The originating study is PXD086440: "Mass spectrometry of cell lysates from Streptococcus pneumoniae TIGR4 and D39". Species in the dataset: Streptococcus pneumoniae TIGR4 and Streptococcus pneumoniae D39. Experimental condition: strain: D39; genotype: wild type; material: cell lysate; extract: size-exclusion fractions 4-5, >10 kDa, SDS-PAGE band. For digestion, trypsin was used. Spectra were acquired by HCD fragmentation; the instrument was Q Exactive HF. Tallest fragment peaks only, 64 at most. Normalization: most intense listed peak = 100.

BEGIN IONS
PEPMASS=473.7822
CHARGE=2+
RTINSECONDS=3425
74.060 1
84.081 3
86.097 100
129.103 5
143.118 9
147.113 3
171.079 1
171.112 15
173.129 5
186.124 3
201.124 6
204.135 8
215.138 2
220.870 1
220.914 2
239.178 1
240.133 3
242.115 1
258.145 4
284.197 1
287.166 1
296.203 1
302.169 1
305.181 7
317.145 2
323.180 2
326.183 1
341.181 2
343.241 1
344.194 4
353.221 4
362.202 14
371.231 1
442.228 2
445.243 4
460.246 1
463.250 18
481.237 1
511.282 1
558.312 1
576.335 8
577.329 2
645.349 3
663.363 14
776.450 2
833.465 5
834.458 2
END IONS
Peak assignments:
147.113 y1 +K
204.135 y2 +G
305.181 y3 +T
362.202 y4 +G
463.250 y5 +T
576.335 y6 +L
663.363 y7 +S
776.450 y8 +L
833.465 y9 +G
171.112 b2 +LG
284.197 b3 +L
371.231 b4 +S
129.103 y1-18
186.124 y2-18
287.166 y3-18
344.194 y4-18
445.243 y5-18
645.349 y7-18
323.180 y7-18^2+
353.221 b4-18
143.118 a2
173.129 internal-LS-28
201.124 internal-LS
215.138 internal-LT
240.133 internal-GLS-18
258.145 internal-GLS
302.169 internal-SLT
317.145 internal-TGTG
74.060 imm(T)
84.081 imm(K-17)
86.097 imm(L/I)
Candidate: LGLSLTGTGK
Confidence: 0.99
Formula: C41H75N11O14
Monoisotopic mass: 945.5495 Da
Precursor mass error: +0.4 ppm
Matched intensity: 91%
Bond coverage: 9 of 9
Protein's organism: Streptococcus pneumoniae